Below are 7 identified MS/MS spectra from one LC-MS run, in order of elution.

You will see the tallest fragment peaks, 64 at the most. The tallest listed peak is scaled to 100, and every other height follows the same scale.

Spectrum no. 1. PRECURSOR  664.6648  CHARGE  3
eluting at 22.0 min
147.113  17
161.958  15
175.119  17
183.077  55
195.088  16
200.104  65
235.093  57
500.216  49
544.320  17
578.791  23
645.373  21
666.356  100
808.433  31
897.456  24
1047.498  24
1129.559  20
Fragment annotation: [(175.119, "y1+"), (544.320, "y5+"), (645.373, "y6+"), (808.433, "y7+"), (195.088, "b2+"), (1047.498, "b11+")]
Match: HGAPRPDTSAGHYTAQLGR 90%

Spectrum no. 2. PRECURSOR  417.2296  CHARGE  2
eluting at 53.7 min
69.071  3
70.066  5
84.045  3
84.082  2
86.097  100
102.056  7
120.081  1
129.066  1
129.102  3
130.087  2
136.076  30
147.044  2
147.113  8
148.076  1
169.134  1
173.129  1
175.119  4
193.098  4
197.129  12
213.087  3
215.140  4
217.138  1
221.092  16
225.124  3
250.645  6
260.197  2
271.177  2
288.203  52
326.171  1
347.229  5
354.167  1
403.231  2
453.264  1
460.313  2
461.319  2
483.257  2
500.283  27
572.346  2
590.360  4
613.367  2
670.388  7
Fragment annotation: [(175.119, "y1+"), (288.203, "y2+"), (403.231, "y3+"), (500.283, "y4+"), (250.645, "y4++"), (613.367, "y5+"), (670.388, "y6+"), (221.092, "b2+"), (271.177, "y2-NH3+"), (483.257, "y4-NH3+"), (193.098, "a2+"), (213.087, "internal-PD"), (326.171, "internal-IPD"), (70.066, "immonium P"), (86.097, "immonium L/I"), (136.076, "immonium Y")]
Match: YGIPDLR 99%

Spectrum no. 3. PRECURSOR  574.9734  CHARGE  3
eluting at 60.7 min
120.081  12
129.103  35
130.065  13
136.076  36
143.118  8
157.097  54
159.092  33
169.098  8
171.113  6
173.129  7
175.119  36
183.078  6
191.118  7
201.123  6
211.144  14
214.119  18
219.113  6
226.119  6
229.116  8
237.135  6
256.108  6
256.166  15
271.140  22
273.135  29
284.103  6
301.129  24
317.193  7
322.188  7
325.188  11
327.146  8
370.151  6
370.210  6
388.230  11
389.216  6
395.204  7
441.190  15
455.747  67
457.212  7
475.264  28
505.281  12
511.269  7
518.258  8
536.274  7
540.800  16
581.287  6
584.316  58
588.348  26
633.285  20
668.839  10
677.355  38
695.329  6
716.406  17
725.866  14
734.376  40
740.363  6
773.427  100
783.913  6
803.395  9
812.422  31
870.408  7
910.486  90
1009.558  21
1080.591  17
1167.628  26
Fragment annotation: [(175.119, "y1+"), (317.193, "y3+"), (388.230, "y4+"), (475.264, "y5+"), (588.348, "y6+"), (716.406, "y7+"), (773.427, "y8+"), (910.486, "y9+"), (455.747, "y9++"), (1009.558, "y10+"), (505.281, "y10++"), (1080.591, "y11+"), (540.800, "y11++"), (1167.628, "y12+"), (584.316, "y12++"), (677.355, "y13++"), (734.376, "y14++"), (783.913, "y15++"), (812.422, "y16++"), (157.097, "b2+"), (256.166, "b3+"), (370.210, "b4+"), (668.839, "y13-NH3++"), (725.866, "y14-NH3++"), (129.103, "a2+"), (143.118, "internal-AV-CO"), (171.113, "internal-AV"), (173.129, "internal-LS-CO"), (201.123, "internal-LS"), (214.119, "internal-VN"), (237.135, "internal-VH"), (271.140, "internal-GVN"), (273.135, "internal-NW-CO"), (301.129, "internal-NW"), (395.204, "internal-SAVH"), (159.092, "immonium W")]
Match: VGVNWSAVHGQLSAAAR 99%

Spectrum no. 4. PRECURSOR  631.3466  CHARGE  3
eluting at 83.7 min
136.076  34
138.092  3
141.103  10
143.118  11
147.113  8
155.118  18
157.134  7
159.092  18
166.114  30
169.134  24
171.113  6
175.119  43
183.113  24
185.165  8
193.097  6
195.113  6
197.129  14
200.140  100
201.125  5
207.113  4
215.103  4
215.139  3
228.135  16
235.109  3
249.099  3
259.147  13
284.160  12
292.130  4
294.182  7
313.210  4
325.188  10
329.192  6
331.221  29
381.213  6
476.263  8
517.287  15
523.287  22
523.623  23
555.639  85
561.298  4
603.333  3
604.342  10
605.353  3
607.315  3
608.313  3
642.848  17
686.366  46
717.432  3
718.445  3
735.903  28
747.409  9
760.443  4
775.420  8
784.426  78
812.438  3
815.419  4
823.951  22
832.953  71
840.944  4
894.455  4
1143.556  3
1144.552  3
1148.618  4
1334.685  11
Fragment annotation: [(175.119, "y1+"), (331.221, "y2+"), (166.114, "y2++"), (517.287, "y4+"), (259.147, "y4++"), (642.848, "y11++"), (686.366, "y12++"), (735.903, "y13++"), (784.426, "y14++"), (523.287, "y14+++"), (832.953, "y15++"), (555.639, "y15+++"), (228.135, "b2+"), (325.188, "b3+"), (313.210, "y2-H2O+"), (775.420, "y14-H2O++"), (823.951, "y15-H2O++"), (200.140, "a2+"), (169.134, "internal-PV-CO"), (183.113, "internal-LS-H2O"), (195.113, "internal-PP"), (197.129, "internal-PV"), (201.125, "internal-LS"), (284.160, "internal-PVS"), (294.182, "internal-PPV"), (381.213, "internal-PPVS"), (523.623, "y14+++ iso1")]
Match: NLPPVSPEILSLDADRR 99%

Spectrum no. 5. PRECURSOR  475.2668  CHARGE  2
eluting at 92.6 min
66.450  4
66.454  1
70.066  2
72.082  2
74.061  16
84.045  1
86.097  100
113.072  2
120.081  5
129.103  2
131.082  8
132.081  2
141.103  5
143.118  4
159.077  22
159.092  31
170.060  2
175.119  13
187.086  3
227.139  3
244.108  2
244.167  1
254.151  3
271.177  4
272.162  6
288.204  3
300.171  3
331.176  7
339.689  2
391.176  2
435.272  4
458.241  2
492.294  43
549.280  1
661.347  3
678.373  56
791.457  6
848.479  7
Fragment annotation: [(175.119, "y1+"), (288.204, "y2+"), (435.272, "y3+"), (492.294, "y4+"), (678.373, "y5+"), (339.689, "y5++"), (791.457, "y6+"), (848.479, "y7+"), (159.077, "b2+"), (272.162, "b3+"), (458.241, "b4+"), (271.177, "y2-NH3+"), (661.347, "y5-NH3+"), (331.176, "y5-NH3++"), (254.151, "b3-H2O+"), (74.061, "a1+"), (131.082, "a2+"), (244.167, "a3+"), (244.108, "internal-WG"), (300.171, "internal-LW"), (391.176, "internal-WGF"), (86.097, "immonium L/I"), (120.081, "immonium F"), (159.092, "immonium W")]
Match: TGLWGFIR 99%

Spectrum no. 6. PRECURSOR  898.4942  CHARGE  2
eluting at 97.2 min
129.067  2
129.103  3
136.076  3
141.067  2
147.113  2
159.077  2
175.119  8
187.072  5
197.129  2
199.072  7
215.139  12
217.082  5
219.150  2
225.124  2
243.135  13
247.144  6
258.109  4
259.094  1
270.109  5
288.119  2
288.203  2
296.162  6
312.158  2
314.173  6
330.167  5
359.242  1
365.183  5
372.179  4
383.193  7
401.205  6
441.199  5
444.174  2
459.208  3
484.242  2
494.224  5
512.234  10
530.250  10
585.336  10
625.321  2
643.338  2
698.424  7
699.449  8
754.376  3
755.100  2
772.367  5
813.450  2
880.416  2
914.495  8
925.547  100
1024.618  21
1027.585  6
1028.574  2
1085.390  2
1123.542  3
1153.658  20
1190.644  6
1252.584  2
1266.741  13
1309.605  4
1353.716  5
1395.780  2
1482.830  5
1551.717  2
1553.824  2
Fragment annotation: [(175.119, "y1+"), (288.203, "y2+"), (699.449, "y7+"), (925.547, "y9+"), (1024.618, "y10+"), (1153.658, "y11+"), (1266.741, "y12+"), (1395.780, "y13+"), (1482.830, "y14+"), (1553.824, "y15+"), (243.135, "b2+"), (314.173, "b3+"), (401.205, "b4+"), (530.250, "b5+"), (643.338, "b6+"), (772.367, "b7+"), (225.124, "b2-H2O+"), (296.162, "b3-H2O+"), (383.193, "b4-H2O+"), (512.234, "b5-H2O+"), (625.321, "b6-H2O+"), (754.376, "b7-H2O+"), (215.139, "a2+"), (129.067, "internal-GA"), (141.067, "internal-AS-H2O"), (159.077, "internal-AS"), (187.072, "internal-EG"), (197.129, "internal-VP"), (199.072, "internal-SE-H2O"), (217.082, "internal-SE"), (258.109, "internal-EGA"), (270.109, "internal-ASE-H2O"), (288.119, "internal-ASE"), (312.158, "internal-SEL-H2O"), (330.167, "internal-SEL"), (372.179, "internal-ELE"), (459.208, "internal-SELE")]
Match: EIASELEVPEGAGLIIR 99%

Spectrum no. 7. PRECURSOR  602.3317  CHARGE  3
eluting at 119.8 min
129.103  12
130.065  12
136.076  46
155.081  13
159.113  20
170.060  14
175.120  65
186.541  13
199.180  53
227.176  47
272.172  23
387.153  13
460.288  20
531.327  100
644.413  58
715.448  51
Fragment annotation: [(175.120, "y1+"), (460.288, "y4+"), (531.327, "y5+"), (644.413, "y6+"), (715.448, "y7+"), (227.176, "b2+"), (199.180, "a2+"), (387.153, "internal-ADAE"), (136.076, "immonium Y")]
Match: LLADAEAYATAAIATAIR 90%

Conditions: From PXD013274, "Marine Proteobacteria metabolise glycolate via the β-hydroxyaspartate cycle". Sample from Paracoccus denitrificans PD1222. The sample: strain: PD1222; material: cells; time: mid-exponential phase; extract: SDS lysate, tryptic peptides (SP3). enzyme=trypsin. Mass spectrometer: Q Exactive.